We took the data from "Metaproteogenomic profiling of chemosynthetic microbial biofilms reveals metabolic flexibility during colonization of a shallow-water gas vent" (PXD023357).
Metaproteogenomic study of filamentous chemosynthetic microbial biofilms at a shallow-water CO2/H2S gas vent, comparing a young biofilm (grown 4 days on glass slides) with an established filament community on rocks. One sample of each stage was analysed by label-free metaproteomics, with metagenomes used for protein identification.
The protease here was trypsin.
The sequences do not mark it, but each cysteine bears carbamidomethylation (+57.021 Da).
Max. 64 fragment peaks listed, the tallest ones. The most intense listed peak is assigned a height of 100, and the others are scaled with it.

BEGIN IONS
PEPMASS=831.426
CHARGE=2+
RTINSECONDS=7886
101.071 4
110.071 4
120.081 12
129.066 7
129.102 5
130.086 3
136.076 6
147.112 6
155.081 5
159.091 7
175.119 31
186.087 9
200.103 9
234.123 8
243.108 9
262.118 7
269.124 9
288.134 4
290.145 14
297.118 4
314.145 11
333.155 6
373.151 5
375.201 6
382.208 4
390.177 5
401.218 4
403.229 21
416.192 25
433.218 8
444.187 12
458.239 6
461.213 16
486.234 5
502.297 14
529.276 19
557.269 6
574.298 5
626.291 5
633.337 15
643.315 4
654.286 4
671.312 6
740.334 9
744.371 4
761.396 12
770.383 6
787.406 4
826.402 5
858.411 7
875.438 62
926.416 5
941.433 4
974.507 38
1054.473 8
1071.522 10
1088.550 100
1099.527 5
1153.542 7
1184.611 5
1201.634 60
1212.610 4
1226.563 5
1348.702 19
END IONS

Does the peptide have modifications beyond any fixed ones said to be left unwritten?
No, there is none to report.

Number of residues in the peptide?
The peptide is 15 residues long.

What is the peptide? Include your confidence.
AGANFLNVNQMVIDR [confident, 99%]

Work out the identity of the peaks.
101.071 a2+
120.081 imm(F)
129.066 b2+
175.119 y1+
186.087 int(AN)
200.103 b3+
234.123 int(NF-CO)
243.108 int(NQ)
262.118 int(NF)
290.145 y2+
297.118 b4-NH3+
314.145 b4+
333.155 int(ANF)
375.201 int(NFL)
390.177 int(GANF)
403.229 y3+
433.218 a5+
444.187 b5-NH3+
461.213 b5+
502.297 y4+
557.269 b6-NH3+
574.298 b6+
633.337 y5+
671.312 b7-NH3+
744.371 y6-NH3+
761.396 y6+
770.383 b8-NH3+
787.406 b8+
858.411 y7-NH3+
875.438 y7+
974.507 y8+
1071.522 y9-NH3+
1088.550 y9+
1184.611 y10-NH3+
1201.634 y10+
1348.702 y11+

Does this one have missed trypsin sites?
It has none.

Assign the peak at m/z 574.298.
m/z 574.298 is assigned as b6+, that is, the first 6 residues (AGANFL), charge 1+.

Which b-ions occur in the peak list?
b2, b3, b4, b5, b6 and b8.

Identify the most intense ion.
The peak at m/z 1088.550 is the ion y9+, which here means the last 9 residues (NVNQMVIDR), charge 1+.